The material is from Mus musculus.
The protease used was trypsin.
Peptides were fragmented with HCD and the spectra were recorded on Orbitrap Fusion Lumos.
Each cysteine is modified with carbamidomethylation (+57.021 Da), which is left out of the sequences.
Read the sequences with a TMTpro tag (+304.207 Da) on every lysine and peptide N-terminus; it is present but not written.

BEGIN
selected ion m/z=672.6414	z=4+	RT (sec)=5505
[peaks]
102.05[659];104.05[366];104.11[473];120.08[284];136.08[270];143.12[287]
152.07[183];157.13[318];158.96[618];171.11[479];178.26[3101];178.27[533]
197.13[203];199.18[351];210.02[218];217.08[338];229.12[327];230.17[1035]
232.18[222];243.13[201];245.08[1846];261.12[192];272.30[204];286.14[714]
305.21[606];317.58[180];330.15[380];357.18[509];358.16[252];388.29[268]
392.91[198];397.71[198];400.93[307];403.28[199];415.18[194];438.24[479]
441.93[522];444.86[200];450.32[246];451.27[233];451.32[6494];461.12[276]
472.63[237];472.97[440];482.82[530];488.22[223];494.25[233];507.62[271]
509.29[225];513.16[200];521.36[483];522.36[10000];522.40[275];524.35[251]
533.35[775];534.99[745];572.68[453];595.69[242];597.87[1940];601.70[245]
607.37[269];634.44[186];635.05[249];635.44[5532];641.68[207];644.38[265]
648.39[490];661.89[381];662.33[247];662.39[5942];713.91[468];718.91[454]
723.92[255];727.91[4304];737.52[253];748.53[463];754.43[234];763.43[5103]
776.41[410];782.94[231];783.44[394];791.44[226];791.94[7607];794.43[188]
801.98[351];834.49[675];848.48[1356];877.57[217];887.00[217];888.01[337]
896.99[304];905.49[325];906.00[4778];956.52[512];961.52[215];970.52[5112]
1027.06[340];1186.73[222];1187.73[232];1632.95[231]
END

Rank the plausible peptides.
#1 KNLTEEMAGLDEIIAK: very strong

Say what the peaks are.
102.05: Imm-E, 104.05: Imm-M, 143.12: internal GL-CO, 171.11: internal GL, 217.08: internal DE-CO, 229.12: internal LD, 243.13: internal EI, 245.08: internal DE, 286.14: internal GLD, 305.21: whole tag, 357.18: internal AGLD, 358.16: internal LDE, 415.18: internal GLDE, 451.32: y1+, 482.82: b3++, 522.36: y2+, 524.35: b4-H2O++, 533.35: b4++, 597.87: b5++, 635.44: y3+, 662.39: b6++, 718.91: b7-H2O++, 727.91: b7++, 737.52: b1+, 748.53: y4+, 754.43: b8-H2O++, 763.43: b8++, 782.94: b9-H2O++, 783.44: b9-H2O++ isotope, 791.94: b9++, 848.48: b10++, 877.57: y5+, 896.99: b11-H2O++, 906.00: b11++, 961.52: b12-H2O++, 970.52: b12++, 1027.06: b13++

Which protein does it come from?
Myosin-6 (Myh6, Q02566), residues 978 to 993.

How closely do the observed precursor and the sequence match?
Theory gives m/z 672.6422; the error is then -1.2 ppm.

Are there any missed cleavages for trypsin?
1 missed: after K1.